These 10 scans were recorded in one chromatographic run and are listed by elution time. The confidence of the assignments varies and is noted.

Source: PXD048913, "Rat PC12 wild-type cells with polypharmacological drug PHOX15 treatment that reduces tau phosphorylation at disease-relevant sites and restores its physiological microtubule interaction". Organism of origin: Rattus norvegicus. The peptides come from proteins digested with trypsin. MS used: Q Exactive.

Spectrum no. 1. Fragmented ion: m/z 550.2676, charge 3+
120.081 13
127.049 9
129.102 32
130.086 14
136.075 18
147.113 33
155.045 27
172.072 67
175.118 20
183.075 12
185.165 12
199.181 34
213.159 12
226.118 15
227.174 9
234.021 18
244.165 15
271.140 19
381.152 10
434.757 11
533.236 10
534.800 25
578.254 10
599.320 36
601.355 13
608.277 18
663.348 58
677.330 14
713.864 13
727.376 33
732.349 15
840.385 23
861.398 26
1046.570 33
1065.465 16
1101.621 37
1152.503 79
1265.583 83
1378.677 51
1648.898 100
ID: GNVLLSSGEAC[+57.0215]REEK (confidence 90%)
Annotation:
120.081 13 unknown
127.049 9 unknown
129.102 32 y1-18
130.086 14 y1-17
136.075 18 unknown
147.113 33 y1
155.045 27 b2-17
172.072 67 b2
175.118 20 unknown
183.075 12 unknown
185.165 12 unknown
199.181 34 unknown
213.159 12 unknown
226.118 15 unknown
227.174 9 unknown
234.021 18 unknown
244.165 15 unknown
271.140 19 b3
381.152 10 unknown
434.757 11 unknown
533.236 10 y9(2+)
534.800 25 unknown
578.254 10 unknown
599.320 36 unknown
601.355 13 unknown
608.277 18 unknown
663.348 58 unknown
677.330 14 unknown
713.864 13 unknown
727.376 33 unknown
732.349 15 unknown
840.385 23 unknown
861.398 26 unknown
1046.570 33 unknown
1065.465 16 y9
1101.621 37 unknown
1152.503 79 y10
1265.583 83 y11
1378.677 51 y12
1648.898 100 unknown

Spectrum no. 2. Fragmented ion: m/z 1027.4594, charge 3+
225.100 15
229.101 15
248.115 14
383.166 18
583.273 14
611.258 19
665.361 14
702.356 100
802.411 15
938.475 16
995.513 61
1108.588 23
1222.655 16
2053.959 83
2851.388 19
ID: HASSPMHSPEPDC[+57.0215]C[+57.0215]HELLGHVPMLADR (confidence 60%); or other (confidence 40%)
Annotation:
225.100 15 unknown
229.101 15 internal PM
248.115 14 unknown
383.166 18 b4
583.273 14 unknown
611.258 19 b6
665.361 14 unknown
702.356 100 y6
802.411 15 unknown
938.475 16 y8
995.513 61 y9
1108.588 23 y10
1222.655 16 unknown
2053.959 83 unknown
2851.388 19 unknown

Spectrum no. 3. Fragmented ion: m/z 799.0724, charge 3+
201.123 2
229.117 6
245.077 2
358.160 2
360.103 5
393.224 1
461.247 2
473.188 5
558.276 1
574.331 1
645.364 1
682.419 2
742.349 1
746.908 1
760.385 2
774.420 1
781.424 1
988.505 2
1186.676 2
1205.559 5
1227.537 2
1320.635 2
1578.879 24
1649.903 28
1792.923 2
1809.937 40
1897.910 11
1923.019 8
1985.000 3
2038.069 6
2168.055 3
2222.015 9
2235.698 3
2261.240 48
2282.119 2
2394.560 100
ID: LDEDLC[+57.0215]AAPANGGSVSRPPVTLR (confidence 90%)
Annotation:
201.123 2 a2
229.117 6 b2
245.077 2 unknown
358.160 2 b3
360.103 5 internal DED
393.224 1 unknown
461.247 2 unknown
473.188 5 b4
558.276 1 unknown
574.331 1 unknown
645.364 1 unknown
682.419 2 y6
742.349 1 unknown
746.908 1 unknown
760.385 2 unknown
774.420 1 unknown
781.424 1 y16-17(2+)
988.505 2 unknown
1186.676 2 unknown
1205.559 5 unknown
1227.537 2 b12
1320.635 2 unknown
1578.879 24 y16
1649.903 28 y17
1792.923 2 y18-17
1809.937 40 y18
1897.910 11 unknown
1923.019 8 y19
1985.000 3 unknown
2038.069 6 y20
2168.055 3 unknown
2222.015 9 unknown
2235.698 3 unknown
2261.240 48 unknown
2282.119 2 y22
2394.560 100 unknown

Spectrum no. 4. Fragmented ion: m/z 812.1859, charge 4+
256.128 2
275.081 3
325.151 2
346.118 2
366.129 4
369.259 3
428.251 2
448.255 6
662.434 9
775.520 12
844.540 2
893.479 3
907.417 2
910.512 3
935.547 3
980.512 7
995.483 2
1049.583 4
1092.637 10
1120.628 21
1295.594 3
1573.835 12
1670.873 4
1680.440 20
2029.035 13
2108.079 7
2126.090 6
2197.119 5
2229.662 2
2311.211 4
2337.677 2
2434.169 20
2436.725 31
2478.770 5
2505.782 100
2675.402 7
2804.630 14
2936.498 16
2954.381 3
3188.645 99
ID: LVRPPVIC[+57.0215]NAPASSLPSGSFERPVAANSVPR (confidence 90%)
Annotation:
256.128 2 internal PAS
275.081 3 unknown
325.151 2 unknown
346.118 2 internal C[+57.0215]NA
366.129 4 unknown
369.259 3 b3
428.251 2 unknown
448.255 6 unknown
662.434 9 b6
775.520 12 b7
844.540 2 unknown
893.479 3 y9-17
907.417 2 unknown
910.512 3 y9
935.547 3 b8
980.512 7 unknown
995.483 2 unknown
1049.583 4 b9
1092.637 10 a10
1120.628 21 b10
1295.594 3 unknown
1573.835 12 y15
1670.873 4 y16
1680.440 20 unknown
2029.035 13 y20
2108.079 7 y21-18
2126.090 6 y21
2197.119 5 y22
2229.662 2 unknown
2311.211 4 y23
2337.677 2 unknown
2434.169 20 unknown
2436.725 31 unknown
2478.770 5 unknown
2505.782 100 unknown
2675.402 7 unknown
2804.630 14 unknown
2936.498 16 unknown
2954.381 3 unknown
3188.645 99 unknown

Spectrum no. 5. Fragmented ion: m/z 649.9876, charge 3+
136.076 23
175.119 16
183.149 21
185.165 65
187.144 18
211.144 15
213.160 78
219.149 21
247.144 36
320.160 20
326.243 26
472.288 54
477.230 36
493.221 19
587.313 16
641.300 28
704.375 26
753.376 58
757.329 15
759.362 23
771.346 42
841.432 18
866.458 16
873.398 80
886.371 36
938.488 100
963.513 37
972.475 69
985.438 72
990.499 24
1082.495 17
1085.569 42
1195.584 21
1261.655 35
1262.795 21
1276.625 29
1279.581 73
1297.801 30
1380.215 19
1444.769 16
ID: VDERPC[+57.0215]IDPLLYSQDK (confidence 90%)
Annotation:
136.076 23 imm Y
175.119 16 unknown
183.149 21 unknown
185.165 65 unknown
187.144 18 unknown
211.144 15 unknown
213.160 78 unknown
219.149 21 unknown
247.144 36 unknown
320.160 20 unknown
326.243 26 unknown
472.288 54 unknown
477.230 36 y4
493.221 19 b8(2+)
587.313 16 y10-18(2+)
641.300 28 unknown
704.375 26 unknown
753.376 58 y6
757.329 15 b6
759.362 23 unknown
771.346 42 unknown
841.432 18 unknown
866.458 16 y7
873.398 80 unknown
886.371 36 unknown
938.488 100 unknown
963.513 37 y8
972.475 69 unknown
985.438 72 b8
990.499 24 unknown
1082.495 17 b9
1085.569 42 unknown
1195.584 21 b10
1261.655 35 unknown
1262.795 21 unknown
1276.625 29 unknown
1279.581 73 unknown
1297.801 30 unknown
1380.215 19 unknown
1444.769 16 unknown

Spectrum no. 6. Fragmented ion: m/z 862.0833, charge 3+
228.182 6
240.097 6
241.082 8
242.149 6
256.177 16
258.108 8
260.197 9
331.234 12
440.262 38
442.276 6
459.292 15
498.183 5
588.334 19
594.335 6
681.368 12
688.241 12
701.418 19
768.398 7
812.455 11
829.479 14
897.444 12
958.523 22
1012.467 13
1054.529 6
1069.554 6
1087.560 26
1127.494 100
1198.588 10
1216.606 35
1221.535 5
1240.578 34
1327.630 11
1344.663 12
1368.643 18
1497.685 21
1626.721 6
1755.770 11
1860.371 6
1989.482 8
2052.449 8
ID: RVPSPGSSEDDLQEEEQLEQAIK (confidence 99%)
Annotation:
228.182 6 a2
240.097 6 internal QE-18
241.082 8 unknown
242.149 6 internal LQ
256.177 16 b2
258.108 8 internal QE
260.197 9 y2
331.234 12 y3
440.262 38 b4
442.276 6 unknown
459.292 15 y4
498.183 5 unknown
588.334 19 y5
594.335 6 b6
681.368 12 b7
688.241 12 unknown
701.418 19 y6
768.398 7 b8
812.455 11 y7-17
829.479 14 y7
897.444 12 b9
958.523 22 y8
1012.467 13 b10
1054.529 6 unknown
1069.554 6 y9-18
1087.560 26 y9
1127.494 100 b11
1198.588 10 y10-18
1216.606 35 y10
1221.535 5 unknown
1240.578 34 b12
1327.630 11 y11-17
1344.663 12 y11
1368.643 18 b13
1497.685 21 b14
1626.721 6 b15
1755.770 11 b16
1860.371 6 unknown
1989.482 8 unknown
2052.449 8 unknown

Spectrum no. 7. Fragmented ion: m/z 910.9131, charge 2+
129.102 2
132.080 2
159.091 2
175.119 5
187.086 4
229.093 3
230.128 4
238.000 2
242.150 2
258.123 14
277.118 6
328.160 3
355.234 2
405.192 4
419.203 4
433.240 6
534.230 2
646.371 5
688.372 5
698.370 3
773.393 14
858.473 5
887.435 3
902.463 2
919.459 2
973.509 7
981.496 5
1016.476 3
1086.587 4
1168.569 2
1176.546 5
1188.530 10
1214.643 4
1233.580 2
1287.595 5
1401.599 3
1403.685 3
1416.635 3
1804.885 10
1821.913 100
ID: AWFEVGDENPGWSAQK (confidence 99%)
Annotation:
129.102 2 y1-18
132.080 2 unknown
159.091 2 imm W
175.119 5 unknown
187.086 4 unknown
229.093 3 unknown
230.128 4 a2
238.000 2 unknown
242.150 2 unknown
258.123 14 b2
277.118 6 unknown
328.160 3 unknown
355.234 2 unknown
405.192 4 b3
419.203 4 unknown
433.240 6 y4
534.230 2 b4
646.371 5 unknown
688.372 5 unknown
698.370 3 unknown
773.393 14 y7
858.473 5 unknown
887.435 3 y8
902.463 2 unknown
919.459 2 unknown
973.509 7 unknown
981.496 5 unknown
1016.476 3 y9
1086.587 4 unknown
1168.569 2 unknown
1176.546 5 unknown
1188.530 10 y11
1214.643 4 unknown
1233.580 2 unknown
1287.595 5 y12
1401.599 3 unknown
1403.685 3 unknown
1416.635 3 y13
1804.885 10 unknown
1821.913 100 unknown

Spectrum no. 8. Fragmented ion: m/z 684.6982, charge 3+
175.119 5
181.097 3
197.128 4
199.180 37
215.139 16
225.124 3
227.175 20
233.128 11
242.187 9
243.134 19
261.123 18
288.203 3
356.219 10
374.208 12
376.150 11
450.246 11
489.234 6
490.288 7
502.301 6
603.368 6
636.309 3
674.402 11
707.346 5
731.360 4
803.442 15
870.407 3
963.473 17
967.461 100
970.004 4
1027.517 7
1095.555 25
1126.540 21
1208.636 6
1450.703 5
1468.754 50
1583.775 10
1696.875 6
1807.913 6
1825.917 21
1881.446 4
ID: LLEIDPYLKPYAADFQR (confidence 99%)
Annotation:
175.119 5 y1
181.097 3 unknown
197.128 4 unknown
199.180 37 a2
215.139 16 internal LE-28
225.124 3 internal LE-18
227.175 20 b2
233.128 11 internal PY-28
242.187 9 internal LK
243.134 19 internal LE
261.123 18 internal PY
288.203 3 unknown
356.219 10 b3
374.208 12 internal PYL
376.150 11 internal DPY
450.246 11 y3
489.234 6 internal IDPY
490.288 7 unknown
502.301 6 internal PYLK
603.368 6 unknown
636.309 3 y5
674.402 11 unknown
707.346 5 y6
731.360 4 unknown
803.442 15 unknown
870.407 3 y7
963.473 17 unknown
967.461 100 y8
970.004 4 y16(2+)
1027.517 7 unknown
1095.555 25 y9
1126.540 21 unknown
1208.636 6 y10
1450.703 5 unknown
1468.754 50 y12
1583.775 10 y13
1696.875 6 y14
1807.913 6 y15-18
1825.917 21 y15
1881.446 4 unknown

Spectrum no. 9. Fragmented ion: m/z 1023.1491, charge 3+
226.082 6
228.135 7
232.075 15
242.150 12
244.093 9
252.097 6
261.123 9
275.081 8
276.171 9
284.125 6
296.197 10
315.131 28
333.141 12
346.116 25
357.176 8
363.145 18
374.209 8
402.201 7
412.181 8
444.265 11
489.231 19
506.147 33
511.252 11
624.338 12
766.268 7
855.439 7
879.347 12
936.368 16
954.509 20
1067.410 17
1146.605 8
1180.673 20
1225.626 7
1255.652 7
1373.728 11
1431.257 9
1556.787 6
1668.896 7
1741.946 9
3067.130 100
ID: C[+57.0215]ANC[+57.0215]PYLGMPAFKPGEQVLLSSSNLQDA (confidence 90%)
Annotation:
226.082 6 unknown
228.135 7 unknown
232.075 15 b2
242.150 12 unknown
244.093 9 unknown
252.097 6 unknown
261.123 9 unknown
275.081 8 unknown
276.171 9 unknown
284.125 6 internal PGE
296.197 10 unknown
315.131 28 y3-18
333.141 12 y3
346.116 25 b3
357.176 8 internal EQV
363.145 18 unknown
374.209 8 internal PYL
402.201 7 internal SSNL
412.181 8 internal PGEQ
444.265 11 unknown
489.231 19 unknown
506.147 33 b4
511.252 11 internal PGEQV
624.338 12 internal PGEQVL
766.268 7 b6
855.439 7 unknown
879.347 12 b7
936.368 16 b8
954.509 20 unknown
1067.410 17 b9
1146.605 8 y11
1180.673 20 unknown
1225.626 7 unknown
1255.652 7 unknown
1373.728 11 unknown
1431.257 9 unknown
1556.787 6 unknown
1668.896 7 unknown
1741.946 9 unknown
3067.130 100 unknown

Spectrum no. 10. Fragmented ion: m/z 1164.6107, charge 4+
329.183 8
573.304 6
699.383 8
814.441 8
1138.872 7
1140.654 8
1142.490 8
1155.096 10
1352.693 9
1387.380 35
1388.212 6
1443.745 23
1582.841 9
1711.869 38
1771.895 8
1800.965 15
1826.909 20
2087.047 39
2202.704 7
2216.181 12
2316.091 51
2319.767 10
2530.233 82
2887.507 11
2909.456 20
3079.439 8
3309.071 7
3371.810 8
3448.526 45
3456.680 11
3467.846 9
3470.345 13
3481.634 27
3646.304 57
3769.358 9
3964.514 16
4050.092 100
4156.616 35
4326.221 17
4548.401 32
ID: TNIPFLQNVLNNQQFLAGIVDTQFIDENPELFQLRPAQNR (confidence 90%)
Annotation:
329.183 8 b3
573.304 6 b5
699.383 8 internal PFLQNV
814.441 8 b7
1138.872 7 unknown
1140.654 8 b10
1142.490 8 unknown
1155.096 10 unknown
1352.693 9 unknown
1387.380 35 unknown
1388.212 6 unknown
1443.745 23 unknown
1582.841 9 y13
1711.869 38 y14
1771.895 8 b15
1800.965 15 unknown
1826.909 20 y15
2087.047 39 y17
2202.704 7 unknown
2216.181 12 unknown
2316.091 51 unknown
2319.767 10 unknown
2530.233 82 y21
2887.507 11 unknown
2909.456 20 unknown
3079.439 8 unknown
3309.071 7 unknown
3371.810 8 unknown
3448.526 45 unknown
3456.680 11 unknown
3467.846 9 unknown
3470.345 13 unknown
3481.634 27 unknown
3646.304 57 unknown
3769.358 9 unknown
3964.514 16 unknown
4050.092 100 unknown
4156.616 35 unknown
4326.221 17 unknown
4548.401 32 unknown